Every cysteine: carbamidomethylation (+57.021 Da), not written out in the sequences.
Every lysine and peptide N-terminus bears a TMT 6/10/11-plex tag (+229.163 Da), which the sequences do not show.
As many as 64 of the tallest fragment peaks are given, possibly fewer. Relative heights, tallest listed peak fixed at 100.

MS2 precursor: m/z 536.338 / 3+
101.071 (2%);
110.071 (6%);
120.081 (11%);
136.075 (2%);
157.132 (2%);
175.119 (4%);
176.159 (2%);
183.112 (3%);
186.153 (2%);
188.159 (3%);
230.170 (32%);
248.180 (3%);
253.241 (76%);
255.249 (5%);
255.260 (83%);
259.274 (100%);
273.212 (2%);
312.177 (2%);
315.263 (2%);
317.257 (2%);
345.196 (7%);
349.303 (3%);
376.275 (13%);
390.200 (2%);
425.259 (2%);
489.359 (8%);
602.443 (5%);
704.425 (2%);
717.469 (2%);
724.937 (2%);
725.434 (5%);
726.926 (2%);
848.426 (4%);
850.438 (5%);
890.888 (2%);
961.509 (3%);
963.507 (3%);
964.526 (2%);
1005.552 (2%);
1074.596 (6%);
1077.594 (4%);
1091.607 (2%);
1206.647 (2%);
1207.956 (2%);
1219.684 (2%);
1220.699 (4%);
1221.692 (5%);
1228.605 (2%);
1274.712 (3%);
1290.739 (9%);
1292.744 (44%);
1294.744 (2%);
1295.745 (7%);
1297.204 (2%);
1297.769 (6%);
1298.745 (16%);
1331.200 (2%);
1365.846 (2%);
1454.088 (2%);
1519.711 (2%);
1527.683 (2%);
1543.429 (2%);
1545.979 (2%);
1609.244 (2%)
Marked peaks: 230.17 [tag ion] | 345.20 [b1] | 376.28 [y1] | 489.36 [y2] | 602.44 [y3] | 717.47 [y4] | 1005.55 [b5]
Suggested sequence: DTSKDILK
Conf.: very likely
Also possible: none
Mods: only the fixed ones | Elemental formula: C63[13C]12H130N13[15N]3O21 | Matched intensity: 13% | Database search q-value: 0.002

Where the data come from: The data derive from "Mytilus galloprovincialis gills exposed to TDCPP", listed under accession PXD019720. The material is from Mytilus galloprovincialis. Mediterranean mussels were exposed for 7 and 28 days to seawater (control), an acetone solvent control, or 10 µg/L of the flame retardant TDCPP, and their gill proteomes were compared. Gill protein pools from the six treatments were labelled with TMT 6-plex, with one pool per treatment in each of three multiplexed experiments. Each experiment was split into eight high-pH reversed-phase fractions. Conditions of this sample: run type: fraction series; material: gills; mixed conditions: control, solvent control (acetone) and TDCPP 10 µg/L at 7 and 28 days; extract: high pH reversed-phase peptide fraction; fraction: fraction 5. Enzymatic digestion was performed using trypsin. Instrument of acquisition: LTQ Orbitrap Elite.